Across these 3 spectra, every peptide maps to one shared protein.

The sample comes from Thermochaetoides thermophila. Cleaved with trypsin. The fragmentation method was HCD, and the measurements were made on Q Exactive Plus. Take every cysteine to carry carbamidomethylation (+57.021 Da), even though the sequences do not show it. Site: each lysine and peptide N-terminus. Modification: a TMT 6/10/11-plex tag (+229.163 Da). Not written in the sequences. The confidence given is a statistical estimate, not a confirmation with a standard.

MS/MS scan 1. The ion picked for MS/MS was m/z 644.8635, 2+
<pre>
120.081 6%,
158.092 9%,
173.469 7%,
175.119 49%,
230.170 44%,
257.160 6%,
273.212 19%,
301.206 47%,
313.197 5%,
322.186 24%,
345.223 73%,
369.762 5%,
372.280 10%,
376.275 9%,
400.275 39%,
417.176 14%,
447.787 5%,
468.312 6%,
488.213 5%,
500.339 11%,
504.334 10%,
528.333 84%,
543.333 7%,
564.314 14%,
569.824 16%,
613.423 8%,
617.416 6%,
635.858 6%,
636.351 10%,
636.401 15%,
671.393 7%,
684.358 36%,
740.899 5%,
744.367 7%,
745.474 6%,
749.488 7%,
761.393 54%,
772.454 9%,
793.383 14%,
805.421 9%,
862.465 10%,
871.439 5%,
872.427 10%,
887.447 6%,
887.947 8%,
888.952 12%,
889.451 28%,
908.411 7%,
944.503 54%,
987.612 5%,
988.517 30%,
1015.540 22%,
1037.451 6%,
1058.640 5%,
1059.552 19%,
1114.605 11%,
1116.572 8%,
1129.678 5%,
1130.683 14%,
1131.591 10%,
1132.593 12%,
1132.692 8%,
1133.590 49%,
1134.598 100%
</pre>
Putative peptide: AVQPFGDAVR
Confidence in the match: 99%
Annotation:
528.333 b3
345.223 y3
761.393 y7
944.503 b7
175.119 y1
301.206 b1
230.170 whole tag
400.275 b2
988.517 y9
889.451 y8
1015.540 b8
273.212 a1
417.176 internal PFGD
1114.605 b9
500.339 a3
372.280 a2
636.351 precursor-NH3²⁺
872.427 y8-NH3
158.092 y1-NH3
772.454 b5
744.367 y7-NH3
257.160 y2-NH3
120.081 Imm-F
635.858 precursor-H2O²⁺
871.439 y8-H2O
488.213 internal PFGDA

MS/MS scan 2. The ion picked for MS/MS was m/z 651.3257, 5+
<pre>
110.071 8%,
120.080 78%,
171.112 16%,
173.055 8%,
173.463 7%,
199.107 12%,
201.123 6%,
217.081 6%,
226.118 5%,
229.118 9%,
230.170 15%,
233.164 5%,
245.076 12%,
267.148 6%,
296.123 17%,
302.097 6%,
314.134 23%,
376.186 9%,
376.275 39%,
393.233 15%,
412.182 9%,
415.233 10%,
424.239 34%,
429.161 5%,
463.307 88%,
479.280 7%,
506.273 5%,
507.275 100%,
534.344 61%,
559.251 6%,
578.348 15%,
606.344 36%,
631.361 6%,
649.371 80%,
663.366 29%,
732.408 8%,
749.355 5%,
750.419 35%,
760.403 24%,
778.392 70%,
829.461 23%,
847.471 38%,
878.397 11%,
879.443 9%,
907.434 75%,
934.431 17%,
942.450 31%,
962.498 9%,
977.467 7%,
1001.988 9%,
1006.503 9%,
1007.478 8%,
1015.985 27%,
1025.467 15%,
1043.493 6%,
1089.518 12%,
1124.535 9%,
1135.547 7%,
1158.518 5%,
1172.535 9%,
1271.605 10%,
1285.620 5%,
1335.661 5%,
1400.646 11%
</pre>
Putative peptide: YNVGDEVELSHPQGEFFLDPTDASK
Confidence in the match: 99%
Annotation:
507.275 b2
463.307 y2
649.371 y4
120.080 Imm-F
907.434 b6
778.392 b5
534.344 y3
376.275 y1
847.471 y6
606.344 b3
750.419 y5
424.239 y6²⁺
942.450 b15²⁺
663.366 b4
1015.985 b16²⁺
314.134 internal DPT
829.461 y6-H2O
296.123 internal DPT-H2O
171.112 internal PT-CO
230.170 whole tag
578.348 a3
393.233 b1
1089.518 b17²⁺
245.076 internal DE
199.107 internal PT
415.233 y6-H2O²⁺
962.498 y7
229.118 internal EV
376.186 internal FLD
879.443 a6
1006.503 b7
412.182 internal PQGE
1007.478 b16-NH3²⁺
110.071 Imm-H
173.055 internal GD
732.408 y5-H2O
479.280 a2
1135.547 b8
559.251 internal PQGEF
302.097 internal GDE
631.361 y4-H2O
201.123 internal LS
217.081 internal TD
429.161 internal DPTD
226.118 internal PQ
1335.661 b10

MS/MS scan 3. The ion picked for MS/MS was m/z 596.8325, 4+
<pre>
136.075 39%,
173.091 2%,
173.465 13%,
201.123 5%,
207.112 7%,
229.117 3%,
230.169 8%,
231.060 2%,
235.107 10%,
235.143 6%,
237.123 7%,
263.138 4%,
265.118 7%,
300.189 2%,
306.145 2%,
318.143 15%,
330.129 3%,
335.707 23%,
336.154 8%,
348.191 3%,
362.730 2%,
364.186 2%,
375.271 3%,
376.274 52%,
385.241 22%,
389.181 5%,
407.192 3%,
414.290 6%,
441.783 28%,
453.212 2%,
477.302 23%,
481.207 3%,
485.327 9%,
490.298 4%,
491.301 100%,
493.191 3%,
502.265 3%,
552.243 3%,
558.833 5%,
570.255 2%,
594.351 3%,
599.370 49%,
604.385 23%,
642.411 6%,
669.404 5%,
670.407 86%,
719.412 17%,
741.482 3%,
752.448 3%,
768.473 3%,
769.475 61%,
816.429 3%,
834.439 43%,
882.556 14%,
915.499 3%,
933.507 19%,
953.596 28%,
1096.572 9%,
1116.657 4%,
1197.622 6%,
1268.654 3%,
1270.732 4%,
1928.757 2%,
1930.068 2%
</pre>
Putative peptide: ALANAVLAYATYVDDLDK
Confidence in the match: 99%
Annotation:
491.301 y2
670.407 b5
769.475 b6
376.274 y1
599.370 b4
834.439 y5
136.075 Imm-Y
953.596 b8
604.385 y3
933.507 y6
719.412 y4
318.143 internal YAT-H2O
882.556 b7
235.107 internal AY
1096.572 y7
485.327 b3
230.169 whole tag
336.154 internal YAT
265.118 internal TY
237.123 internal TY-CO
207.112 internal AY-CO
642.411 a5
235.143 internal YV-CO
414.290 b2
1197.622 y8
201.123 internal DL-CO
1270.732 b11-H2O
263.138 internal YV
1116.657 b9
816.429 y5-H2O
1268.654 y9
407.192 internal AYAT
348.191 internal LAY
330.129 internal VDD
229.117 internal DL
741.482 a6
752.448 b6-NH3
915.499 y6-H2O
493.191 internal YVDD
364.186 internal TYV
306.145 internal AYA
173.091 internal AT
231.060 internal DD

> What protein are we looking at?
nitric oxide dioxygenase (CTHT_0019520, G0S336, Chaetomium thermophilum).

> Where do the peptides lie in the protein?
ALANAVLAYATYVDDLDK (59-76), YNVGDEVELSHPQGEFFLDPTDASK (249-273), AVQPFGDAVR (318-327).

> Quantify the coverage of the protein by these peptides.
53 of 421 amino acid residues (13%).